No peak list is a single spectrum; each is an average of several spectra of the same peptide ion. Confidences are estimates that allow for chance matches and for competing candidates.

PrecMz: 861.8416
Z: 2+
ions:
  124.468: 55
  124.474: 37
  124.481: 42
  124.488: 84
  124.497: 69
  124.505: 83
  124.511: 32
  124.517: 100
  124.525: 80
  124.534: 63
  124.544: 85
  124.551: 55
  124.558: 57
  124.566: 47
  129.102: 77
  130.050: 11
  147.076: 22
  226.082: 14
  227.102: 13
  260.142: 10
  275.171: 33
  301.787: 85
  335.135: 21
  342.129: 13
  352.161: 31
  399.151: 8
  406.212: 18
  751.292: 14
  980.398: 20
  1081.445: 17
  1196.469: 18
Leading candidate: ENGPEDTTQDDDMKQ (prob. 90%)
Elemental formula: C66H103N19O33S
Backbone bonds with an ion: 7 of 14
Explained peaks: 130.05 = y1-17, 147.08 = y1, 226.08 = b2-18, 275.17 = y2, 406.21 = y3, 751.29 = y6, 980.40 = y8, 1081.45 = y9, 1196.47 = y10

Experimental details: Sample: Escherichia coli. Fragmentation method: HCD.